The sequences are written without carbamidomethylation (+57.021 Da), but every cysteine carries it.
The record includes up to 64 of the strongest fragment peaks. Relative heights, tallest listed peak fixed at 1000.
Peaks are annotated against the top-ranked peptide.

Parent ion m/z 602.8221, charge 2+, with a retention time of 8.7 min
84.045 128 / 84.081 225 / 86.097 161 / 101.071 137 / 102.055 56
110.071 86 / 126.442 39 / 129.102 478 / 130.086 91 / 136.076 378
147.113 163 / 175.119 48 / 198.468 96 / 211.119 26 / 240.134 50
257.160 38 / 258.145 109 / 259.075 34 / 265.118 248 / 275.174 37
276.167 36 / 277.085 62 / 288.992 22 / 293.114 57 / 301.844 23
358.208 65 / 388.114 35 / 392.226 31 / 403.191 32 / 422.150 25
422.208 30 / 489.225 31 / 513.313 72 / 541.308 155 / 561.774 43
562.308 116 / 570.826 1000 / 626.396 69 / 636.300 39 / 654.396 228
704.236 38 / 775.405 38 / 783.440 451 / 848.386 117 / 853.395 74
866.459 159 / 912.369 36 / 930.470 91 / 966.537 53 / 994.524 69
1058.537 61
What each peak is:
- 147.113: y1 +K
- 275.174: y2 +Q
- 422.208: y3 +M[+15.9949]
- 541.308: b5
- 654.396: b6 +I
- 783.440: b7 +E
- 392.226: b7^2
- 930.470: b8 +M[+15.9949]
- 1058.537: b9 +Q
- 129.102: y1-H2O
- 130.086: y1-NH3
- 257.160: y2-H2O
- 258.145: y2-NH3
- 358.208: y3-CH4SO
- 211.119: b2-NH3
- 513.313: a5
- 570.826: prec-CH4SO^2
- 84.045: imm(E-H2O)
- 84.081: imm(K-NH3)
- 86.097: imm(L/I)
- 101.071: imm(Q)
- 102.055: imm(E)
Best match: ARDVVIEM[+15.9949]QK
Probability correct: 0.99
Other possibilities: none in contention
PTMs: oxidation on M8; Monoisotopic mass: 1203.6282 Da; Intensity explained: 64%; Bond coverage: 5 of 9; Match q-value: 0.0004; Measured neutral mass: 1203.630 Da

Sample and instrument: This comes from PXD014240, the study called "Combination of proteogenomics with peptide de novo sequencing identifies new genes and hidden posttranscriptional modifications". Sample origin: Sordaria macrospora. Conditions of this sample: strain: R19027 (wild type); genotype: wild type; genome: PRJNA391581; material: mycelium; time: 7 days; medium: BMM liquid medium; method: trypsin digestion, pH 8. The protease used was trypsin.